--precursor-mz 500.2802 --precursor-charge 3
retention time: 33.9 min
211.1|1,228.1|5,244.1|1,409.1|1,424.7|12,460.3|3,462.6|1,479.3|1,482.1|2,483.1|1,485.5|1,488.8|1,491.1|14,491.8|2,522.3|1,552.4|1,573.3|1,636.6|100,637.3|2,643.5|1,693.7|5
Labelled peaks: y12^2 = 636.6; b5-18 = 491.1; y7^2 or y12^3 = 424.7; b2 = 228.1; y13^2 = 693.7; y8^2 = 460.3
Assignment: INPALAAEEKPAFK (confidence 0.90)
Modified residues: none | Elemental formula: C69H111N17O20 | Calculated monoisotopic mass: 1497.8191 Da | Matched intensity: 87% | Backbone bonds with an ion: 3 of 13 | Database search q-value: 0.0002 | Measured neutral mass: 1497.819 Da | Order not fixed by the main ion series: P3-A6, A7-K14

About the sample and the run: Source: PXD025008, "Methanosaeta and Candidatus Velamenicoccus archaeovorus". Recorded for this sample: run type: fraction series; organism: Methanosaeta and Candidatus Velamenicoccus archaeovorus (enrichment culture); material: cells; medium: methanogenic medium with limonene as carbon source; extract: 10 000 S pellet (10kS cells); fraction: gel slice 01. Proteolytic enzyme: trypsin. Measured on LTQ Orbitrap Velos (CID). Low-resolution MS/MS; allow 0.5 m/z on fragment masses.